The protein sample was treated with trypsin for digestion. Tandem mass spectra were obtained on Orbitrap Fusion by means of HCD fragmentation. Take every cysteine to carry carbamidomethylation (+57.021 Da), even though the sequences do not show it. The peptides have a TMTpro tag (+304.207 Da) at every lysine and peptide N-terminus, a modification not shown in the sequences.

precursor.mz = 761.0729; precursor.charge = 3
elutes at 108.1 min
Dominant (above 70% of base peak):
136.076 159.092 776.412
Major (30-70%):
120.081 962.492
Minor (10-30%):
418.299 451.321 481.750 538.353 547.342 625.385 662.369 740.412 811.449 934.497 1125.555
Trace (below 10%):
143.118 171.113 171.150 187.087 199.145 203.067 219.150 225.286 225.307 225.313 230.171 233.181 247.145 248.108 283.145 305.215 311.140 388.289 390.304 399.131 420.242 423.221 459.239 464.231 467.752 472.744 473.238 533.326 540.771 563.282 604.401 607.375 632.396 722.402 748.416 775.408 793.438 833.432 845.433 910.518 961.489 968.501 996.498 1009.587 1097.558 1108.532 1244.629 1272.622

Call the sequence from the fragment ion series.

From precursor m/z 761.0729 and charge 3+, the neutral mass comes to 2280.197 Da.

In the y series, reading runs from the C-terminus and begins at water plus a proton (19.018):
y1 451.321: +432.303 = K(+304.21)
y2 538.353: +87.032 = S
y3 625.385: +87.032 = S
y4 740.412: +115.027 = D
y5 811.449: +71.037 = A
y6 910.518: +99.069 = V
y7 1009.587: +99.069 = V
Gap from the last y ion to MH+: 1271.62 = a gap (residues unknown)

From the N-terminus, the b series, with one proton (1.007) as its origin:
b1 418.299: +417.292 = L/I with the terminal +304.21
b2 547.342: +129.043 = E
b3 662.369: +115.027 = D
b4 776.412: +114.043 = N
b5 962.492: +186.080 = W
b6 1125.555: +163.063 = Y
b7 1272.622: +147.067 = F

We match the spectrum to IEDNWYFVVADSSK, calculated mass 2280.192 Da. The steps do not tell L from I, so the letters chosen there are not shown by the ladders.

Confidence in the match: high
Interpreted peaks: 120.081 imm(F), 136.076 imm(Y), 143.118 int. VA-28, 159.092 imm(W), 171.113 int. VA, 171.150 int. VV-28, 199.145 int. VV, 203.067 int. DS, 219.150 int. FV-28, 247.145 int. FV, 283.145 int. YF-28, 305.215 cleaved tag, 311.140 int. YF, 390.304 a1, 418.299 b1, 451.321 y1, 538.353 y2, 547.342 b2, 607.375 y3-18, 625.385 y3, 662.369 b3, 722.402 y4-18, 740.412 y4, 748.416 a4, 776.412 b4, 793.438 y5-18, 811.449 y5, 910.518 y6, 934.497 a5, 962.492 b5, 1009.587 y7, 1097.558 a6, 1108.532 b6-17, 1125.555 b6, 1244.629 a7, 1272.622 b7